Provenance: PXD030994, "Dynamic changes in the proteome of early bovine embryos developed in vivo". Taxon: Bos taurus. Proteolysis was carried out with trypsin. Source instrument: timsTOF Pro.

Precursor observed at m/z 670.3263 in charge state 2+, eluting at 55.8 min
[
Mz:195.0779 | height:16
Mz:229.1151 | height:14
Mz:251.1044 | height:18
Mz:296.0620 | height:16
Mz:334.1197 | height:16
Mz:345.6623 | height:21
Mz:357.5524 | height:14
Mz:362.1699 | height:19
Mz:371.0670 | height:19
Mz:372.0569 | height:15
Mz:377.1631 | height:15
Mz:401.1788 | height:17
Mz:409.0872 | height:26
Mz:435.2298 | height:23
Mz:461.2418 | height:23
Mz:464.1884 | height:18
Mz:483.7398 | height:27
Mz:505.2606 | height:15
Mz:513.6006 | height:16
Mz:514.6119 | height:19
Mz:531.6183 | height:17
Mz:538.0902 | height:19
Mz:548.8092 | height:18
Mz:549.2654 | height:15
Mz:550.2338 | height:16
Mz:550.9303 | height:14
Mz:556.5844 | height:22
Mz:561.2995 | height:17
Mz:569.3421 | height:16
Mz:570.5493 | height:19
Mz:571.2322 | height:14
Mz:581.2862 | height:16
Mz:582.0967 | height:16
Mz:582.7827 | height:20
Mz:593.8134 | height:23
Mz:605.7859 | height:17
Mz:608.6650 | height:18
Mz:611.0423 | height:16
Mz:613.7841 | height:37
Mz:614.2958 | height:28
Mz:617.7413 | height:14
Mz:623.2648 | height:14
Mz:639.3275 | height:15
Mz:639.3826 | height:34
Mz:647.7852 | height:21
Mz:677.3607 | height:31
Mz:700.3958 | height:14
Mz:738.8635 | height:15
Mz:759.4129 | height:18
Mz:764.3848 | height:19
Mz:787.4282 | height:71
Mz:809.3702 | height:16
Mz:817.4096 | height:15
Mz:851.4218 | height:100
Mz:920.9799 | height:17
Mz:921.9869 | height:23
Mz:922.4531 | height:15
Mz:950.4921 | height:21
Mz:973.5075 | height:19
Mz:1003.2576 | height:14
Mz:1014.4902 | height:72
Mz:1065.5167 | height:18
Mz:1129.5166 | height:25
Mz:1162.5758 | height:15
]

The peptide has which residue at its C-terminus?
R, that is, arginine.

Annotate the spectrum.
- 435.23: y3 +IM[Oxidation]R
- 677.36: y5 +LE
- 764.38: y6 +S
- 851.42: y7 +S
- 1014.49: y8 +Y
- 1129.52: y9 +D
- 613.78: y10++ +P
- 700.40: y6-CH4SO
- 787.43: y7-CH4SO
- 950.49: y8-CH4SO
- 1065.52: y9-CH4SO

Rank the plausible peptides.
1. LPDYSSLEIM[Oxidation]R (prob. 0.99)

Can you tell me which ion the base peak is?
The ion y7 accounts for m/z 851.4218: the last 7 residues (SSLEIMR), charge 1+.

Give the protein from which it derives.
E3 ubiquitin-protein ligase TRIP12 (TRIP12, E1B7Q7), residues 1965 to 1975.